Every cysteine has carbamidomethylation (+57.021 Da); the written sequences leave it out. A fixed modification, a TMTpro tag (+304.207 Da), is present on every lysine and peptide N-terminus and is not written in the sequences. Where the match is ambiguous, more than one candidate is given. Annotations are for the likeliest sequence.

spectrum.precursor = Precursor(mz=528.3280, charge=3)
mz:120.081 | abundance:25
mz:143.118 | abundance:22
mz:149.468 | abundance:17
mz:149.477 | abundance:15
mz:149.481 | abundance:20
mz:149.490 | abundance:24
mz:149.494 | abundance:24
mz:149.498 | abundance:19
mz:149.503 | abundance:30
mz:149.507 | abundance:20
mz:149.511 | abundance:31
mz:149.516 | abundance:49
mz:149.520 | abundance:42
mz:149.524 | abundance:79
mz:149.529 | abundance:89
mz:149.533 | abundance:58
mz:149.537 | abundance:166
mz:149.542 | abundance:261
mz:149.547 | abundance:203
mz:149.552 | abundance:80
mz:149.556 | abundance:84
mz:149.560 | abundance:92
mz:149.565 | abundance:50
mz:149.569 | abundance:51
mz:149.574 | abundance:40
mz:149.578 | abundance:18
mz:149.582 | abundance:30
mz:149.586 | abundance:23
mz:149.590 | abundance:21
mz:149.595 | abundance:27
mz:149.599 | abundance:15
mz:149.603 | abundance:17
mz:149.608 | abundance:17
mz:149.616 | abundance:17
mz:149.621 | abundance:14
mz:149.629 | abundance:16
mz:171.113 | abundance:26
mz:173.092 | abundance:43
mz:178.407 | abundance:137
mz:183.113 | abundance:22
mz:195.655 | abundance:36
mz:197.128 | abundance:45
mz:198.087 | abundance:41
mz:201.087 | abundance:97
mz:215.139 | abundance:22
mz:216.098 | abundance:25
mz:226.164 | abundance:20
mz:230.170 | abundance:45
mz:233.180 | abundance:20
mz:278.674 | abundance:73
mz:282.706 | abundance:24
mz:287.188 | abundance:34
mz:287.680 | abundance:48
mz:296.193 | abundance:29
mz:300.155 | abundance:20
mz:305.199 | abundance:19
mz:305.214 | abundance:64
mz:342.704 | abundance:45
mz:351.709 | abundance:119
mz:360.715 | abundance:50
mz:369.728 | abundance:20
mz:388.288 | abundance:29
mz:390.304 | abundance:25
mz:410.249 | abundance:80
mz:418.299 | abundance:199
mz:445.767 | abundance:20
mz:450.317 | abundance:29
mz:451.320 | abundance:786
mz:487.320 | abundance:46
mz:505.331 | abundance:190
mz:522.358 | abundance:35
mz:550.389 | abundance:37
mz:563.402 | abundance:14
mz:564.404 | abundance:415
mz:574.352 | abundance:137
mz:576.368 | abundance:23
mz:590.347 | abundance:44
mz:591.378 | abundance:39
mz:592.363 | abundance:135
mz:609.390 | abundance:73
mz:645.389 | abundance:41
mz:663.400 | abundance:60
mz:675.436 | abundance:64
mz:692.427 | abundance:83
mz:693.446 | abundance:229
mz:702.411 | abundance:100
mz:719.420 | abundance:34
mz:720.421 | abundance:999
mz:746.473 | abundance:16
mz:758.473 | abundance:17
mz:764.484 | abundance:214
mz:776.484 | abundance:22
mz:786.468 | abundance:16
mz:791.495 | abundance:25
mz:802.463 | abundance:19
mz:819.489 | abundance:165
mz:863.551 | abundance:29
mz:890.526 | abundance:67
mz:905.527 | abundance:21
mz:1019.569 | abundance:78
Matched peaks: 143.118 is int(VA-CO); 171.113 is int(VA); 173.092 is int(AE-CO); 198.087 is int(SQ-H2O); 201.087 is int(AE); 216.098 is int(SQ); 226.164 is y1^2; 282.706 is y2^2; 300.155 is int(VAE); 305.214 is intact tag; 390.304 is a1; 418.299 is b1; 451.320 is y1; 487.320 is b2-H2O; 505.331 is b2; 564.404 is y2; 574.352 is b3-H2O; 592.363 is b3; 675.436 is y3-H2O; 692.427 is a4; 693.446 is y3; 702.411 is b4-H2O; 720.421 is b4; 746.473 is y4-H2O; 764.484 is y4; 791.495 is a5; 802.463 is b5-NH3; 819.489 is b5; 863.551 is y5; 890.526 is b6; 1019.569 is b7
Proposed peptides:
#1 ISSQVAELK (0.99)
Elemental formula: C58[13C]14H125N13[15N]4O21
Theoretical neutral mass: 1581.9587 Da
Error: +2.2 ppm
Matched intensity: 58%
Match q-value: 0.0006
From protein: Nck-associated protein 1 (NCKAP1, Q9Y2A7)
Residues: 859-867
Precursor neutral mass: 1581.962 Da

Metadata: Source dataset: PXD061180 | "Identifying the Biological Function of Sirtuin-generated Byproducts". Biological source: Homo sapiens. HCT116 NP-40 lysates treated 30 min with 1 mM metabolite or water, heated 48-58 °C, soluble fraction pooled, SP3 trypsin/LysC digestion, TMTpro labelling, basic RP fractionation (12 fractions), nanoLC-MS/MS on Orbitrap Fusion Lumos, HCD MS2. Conditions of this sample: strain: HCT116; material: cell lysate; extract: soluble fraction after 48-58 °C heat gradient; multiplexed treatments: water control, O-acetyl-ADP-ribose, ADP-ribose, nicotinamide, NAD, AMP (1 mM each). The protease used was trypsin. Instrument: Orbitrap Fusion Lumos; fragmentation: HCD.